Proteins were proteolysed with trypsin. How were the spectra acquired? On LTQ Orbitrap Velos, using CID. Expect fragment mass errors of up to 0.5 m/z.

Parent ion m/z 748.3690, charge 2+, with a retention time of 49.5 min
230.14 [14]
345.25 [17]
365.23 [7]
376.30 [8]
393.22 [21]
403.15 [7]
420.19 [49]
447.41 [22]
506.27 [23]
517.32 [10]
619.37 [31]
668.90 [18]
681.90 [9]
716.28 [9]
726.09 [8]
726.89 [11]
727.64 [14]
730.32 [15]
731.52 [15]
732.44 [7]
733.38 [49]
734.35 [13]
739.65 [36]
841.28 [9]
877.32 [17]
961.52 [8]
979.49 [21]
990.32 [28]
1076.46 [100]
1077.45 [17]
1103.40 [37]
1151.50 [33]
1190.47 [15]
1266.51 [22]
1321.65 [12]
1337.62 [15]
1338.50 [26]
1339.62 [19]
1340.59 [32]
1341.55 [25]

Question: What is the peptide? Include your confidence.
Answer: [TMT6plex]-YLLNC[Nethylmaleimide]DNMR - 0.99

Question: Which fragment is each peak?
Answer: 365.23 (a1), 393.22 (b1), 403.15 (y3-NH3), 420.19 (y3), 506.27 (b2), 619.37 (b3), 716.28 (b4-NH3), 733.38 (b4), 734.35 (b4 isotope), 739.65 (p-H2O++), 877.32 (y6), 961.52 (b5), 990.32 (y7), 1076.46 (b6), 1077.45 (b6 isotope), 1103.40 (y8), 1190.47 (b7), 1321.65 (b8)